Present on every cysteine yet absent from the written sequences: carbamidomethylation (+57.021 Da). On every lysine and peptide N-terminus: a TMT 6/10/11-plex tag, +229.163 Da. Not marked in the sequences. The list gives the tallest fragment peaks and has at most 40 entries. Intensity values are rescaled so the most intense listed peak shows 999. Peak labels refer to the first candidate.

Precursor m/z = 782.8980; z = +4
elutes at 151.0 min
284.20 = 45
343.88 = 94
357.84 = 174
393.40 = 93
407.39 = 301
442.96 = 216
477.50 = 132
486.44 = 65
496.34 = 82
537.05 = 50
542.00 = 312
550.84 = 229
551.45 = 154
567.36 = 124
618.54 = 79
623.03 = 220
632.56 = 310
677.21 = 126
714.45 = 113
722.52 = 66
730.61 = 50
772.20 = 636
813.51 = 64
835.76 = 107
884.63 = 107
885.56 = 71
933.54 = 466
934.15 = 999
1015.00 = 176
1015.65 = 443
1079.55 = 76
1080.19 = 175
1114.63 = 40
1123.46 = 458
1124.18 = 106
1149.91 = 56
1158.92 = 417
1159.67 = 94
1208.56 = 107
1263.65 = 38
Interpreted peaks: 1114.63 (y9) | 722.52 (y12^2 +SIE) | 835.76 (y14^2 +IL) | 933.54 (y16^2 +PV) | 1015.00 (y17^2 +Y) | 677.21 (y17^3) | 1079.55 (y18^2 +E) | 1123.46 (y19^2 +S) | 1158.92 (y20^2 +A) | 1208.56 (y21^2 +V) | 496.34 (b2 +EH) | 567.36 (b3 +A) | 284.20 (b3^2) | 714.45 (b4 +F) | 357.84 (b4^2) | 813.51 (b5 +V) | 407.39 (b5^2) | 884.63 (b6 +A) | 442.96 (b6^2) | 486.44 (b7^2 +S) | 550.84 (b8^2 +E) | 1263.65 (b9 +Y) | 632.56 (b9^2) | 730.61 (b11^2 +PV) | 477.50 (b7-H2O^2) | 885.56 (b6 13C)
Putative IDs:
1. EHAFVASEYPVILSIEDHCSIAQQR, 90%
PTMs: only the fixed ones; Chemical formula: C135[13C]4H215N36[15N]O43S; Calculated monoisotopic mass: 3127.5600 Da; Error: +0.9 ppm; Intensity explained: 54%; Protein's organism: Homo sapiens; Observed mass: 3127.563 Da; Order not fixed by the main ion series: E1-H2, P10-V11, S14-E16, D17-R25

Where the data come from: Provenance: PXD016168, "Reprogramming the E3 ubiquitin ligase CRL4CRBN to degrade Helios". The sample material stems from Homo sapiens. Recorded for this sample: run type: fraction series; strain: Jurkat; material: cells; health: T-cell acute lymphoblastic leukemia cell line; time: 4 hours; tmt channels: vehicle (DMSO) x3, ALV1 1 µM, ALV2 1 µM; fraction: 16. Enzyme: trypsin. These are CID spectra acquired on Orbitrap Fusion Lumos. MS2 resolution: low (0.5 m/z tolerance).